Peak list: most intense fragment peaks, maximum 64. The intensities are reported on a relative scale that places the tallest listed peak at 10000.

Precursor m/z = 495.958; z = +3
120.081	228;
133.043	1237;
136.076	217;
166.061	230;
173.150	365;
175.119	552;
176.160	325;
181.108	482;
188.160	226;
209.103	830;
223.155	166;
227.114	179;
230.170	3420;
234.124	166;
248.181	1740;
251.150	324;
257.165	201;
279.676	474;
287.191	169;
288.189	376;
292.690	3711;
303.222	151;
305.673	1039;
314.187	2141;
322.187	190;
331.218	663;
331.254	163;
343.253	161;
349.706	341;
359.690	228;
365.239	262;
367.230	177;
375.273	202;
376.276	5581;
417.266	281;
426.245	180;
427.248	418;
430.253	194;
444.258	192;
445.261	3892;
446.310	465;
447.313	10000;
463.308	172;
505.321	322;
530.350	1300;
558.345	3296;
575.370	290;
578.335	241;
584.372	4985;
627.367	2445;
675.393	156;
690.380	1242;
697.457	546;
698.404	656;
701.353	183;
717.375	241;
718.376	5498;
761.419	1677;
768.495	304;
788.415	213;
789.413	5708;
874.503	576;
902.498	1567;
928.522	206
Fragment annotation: {"y1": 376.28, "y2": 447.31, "y3": 584.37, "y3++": 292.69, "y4": 697.46, "y5": 768.50, "y6": 928.52, "y8++": 578.34, "b1": 331.22, "b2": 445.26, "b3": 558.35, "b4": 718.38, "b5": 789.41, "b6": 902.50, "b2-H2O": 427.25, "b4-NH3": 701.35, "a1": 303.22, "a2": 417.27, "a3": 530.35, "a4": 690.38, "a5": 761.42, "a6": 874.50, "internal HA-CO": 181.11, "internal HA": 209.10, "internal IH-CO": 223.16, "internal IH": 251.15, "internal AIH": 322.19, "C(cam) immonium": 133.04, "whole tag": 230.17}
Assignment: [TMT6plex]-TNLC[Carbamidomethyl]AIHAK[TMT6plex]
Estimated confidence: firm
Alternative assignments: none found
Calculated mass: 1484.8539 Da
Matched intensity: 79%
Backbone bonds with an ion: 8 of 8
Measured neutral mass: 1484.852 Da
Termini: one end was not made by the enzyme
Stretches of unproven order: none

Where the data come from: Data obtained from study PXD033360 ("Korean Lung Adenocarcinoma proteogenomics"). Material from Homo sapiens was analysed. The sample: material: lung tissue; clinical group: never-smoker lung adenocarcinoma without EGFR or ALK alteration; extract: tryptic peptides, high-pH reversed-phase fraction, global proteome; fraction: 12. Peptides were produced with trypsin as the protease. Run on Q Exactive, fragmented with HCD.